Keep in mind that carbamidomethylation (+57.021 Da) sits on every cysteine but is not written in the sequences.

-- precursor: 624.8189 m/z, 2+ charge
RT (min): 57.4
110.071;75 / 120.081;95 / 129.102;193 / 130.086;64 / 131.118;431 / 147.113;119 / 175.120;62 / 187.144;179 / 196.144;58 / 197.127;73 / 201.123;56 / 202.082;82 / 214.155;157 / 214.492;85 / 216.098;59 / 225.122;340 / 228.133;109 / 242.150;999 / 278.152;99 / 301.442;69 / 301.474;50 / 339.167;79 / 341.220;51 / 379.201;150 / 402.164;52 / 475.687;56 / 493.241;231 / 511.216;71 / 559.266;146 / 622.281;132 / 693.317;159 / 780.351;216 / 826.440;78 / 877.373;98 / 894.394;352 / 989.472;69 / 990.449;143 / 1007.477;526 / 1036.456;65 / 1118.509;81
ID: IQINSAENTMK (firm, 99%)
Precursor error: +4.2 ppm; Share of listed intensity explained: 73%; Bonds covered: 9 of 10; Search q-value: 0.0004; Order not fixed by the main ion series: I1-Q2
Assignments:
| m/z | ion |
|---|---|
| 147.113 | y1 |
| 278.152 | y2 |
| 379.201 | y3 |
| 493.241 | y4 |
| 622.281 | y5 |
| 693.317 | y6 |
| 780.351 | y7 |
| 894.394 | y8 |
| 1007.477 | y9 |
| 242.150 | b2 |
| 129.102 | y1-H2O |
| 130.086 | y1-NH3 |
| 877.373 | y8-NH3 |
| 989.472 | y9-H2O |
| 990.449 | y9-NH3 |
| 1118.509 | y10-NH3 |
| 559.266 | y10-H2O^2 |
| 225.122 | b2-NH3 |
| 214.155 | a2 |
| 202.082 | internal NS |
| 216.098 | internal NT |
| 228.133 | internal IN |

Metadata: Species: Sus scrofa domesticus. Enzyme: trypsin. Instrument and fragmentation method: Q Exactive HF, HCD.